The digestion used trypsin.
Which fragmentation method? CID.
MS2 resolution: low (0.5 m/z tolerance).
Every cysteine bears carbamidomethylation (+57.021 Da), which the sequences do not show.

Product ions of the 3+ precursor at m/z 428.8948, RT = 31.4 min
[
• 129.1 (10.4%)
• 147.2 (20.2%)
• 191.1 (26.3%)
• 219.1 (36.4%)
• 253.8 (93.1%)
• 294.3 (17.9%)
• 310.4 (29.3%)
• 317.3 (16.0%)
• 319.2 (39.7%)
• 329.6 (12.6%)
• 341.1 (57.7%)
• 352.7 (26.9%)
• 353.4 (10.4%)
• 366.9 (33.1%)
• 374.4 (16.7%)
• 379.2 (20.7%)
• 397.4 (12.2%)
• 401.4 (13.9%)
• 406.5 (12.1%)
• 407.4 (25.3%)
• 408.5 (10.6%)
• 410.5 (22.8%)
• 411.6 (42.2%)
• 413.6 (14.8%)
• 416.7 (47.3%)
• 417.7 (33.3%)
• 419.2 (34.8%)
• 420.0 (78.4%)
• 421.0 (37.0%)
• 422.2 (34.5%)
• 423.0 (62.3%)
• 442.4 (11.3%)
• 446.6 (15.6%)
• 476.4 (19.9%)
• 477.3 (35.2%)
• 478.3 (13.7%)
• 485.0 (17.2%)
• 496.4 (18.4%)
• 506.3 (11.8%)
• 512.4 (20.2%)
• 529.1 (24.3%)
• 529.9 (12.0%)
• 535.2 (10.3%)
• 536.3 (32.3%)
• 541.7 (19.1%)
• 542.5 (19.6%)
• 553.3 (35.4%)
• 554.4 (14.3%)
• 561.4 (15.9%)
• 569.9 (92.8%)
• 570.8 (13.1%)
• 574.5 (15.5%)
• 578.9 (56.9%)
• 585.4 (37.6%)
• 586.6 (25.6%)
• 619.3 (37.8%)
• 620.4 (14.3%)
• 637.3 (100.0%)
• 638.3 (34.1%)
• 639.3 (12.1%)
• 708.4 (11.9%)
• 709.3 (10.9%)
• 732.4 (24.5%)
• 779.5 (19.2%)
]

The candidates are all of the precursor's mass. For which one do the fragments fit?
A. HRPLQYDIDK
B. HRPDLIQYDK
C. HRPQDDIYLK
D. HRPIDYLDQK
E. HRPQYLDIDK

HRPDLIQYDK (B). Matched b and y ion counts: 6 for A, 14 for B, 8 for C, 7 for D and 6 for E.

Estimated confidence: 99%
Peak identities: y1 = 147.2, y4 = 553.3, y6 = 779.5, y8++ = 496.4, y9++ = 574.5, b2 = 294.3, b4 = 506.3, b4++ = 253.8, b5 = 619.3, b5++ = 310.4, b6 = 732.4, b6++ = 366.9, b8++ = 512.4, b9++ = 569.9, y1-H2O = 129.1, y4-H2O = 535.2, parent-H2O+++ = 423.0, y4 iso1 = 554.4, b5 iso1 = 620.4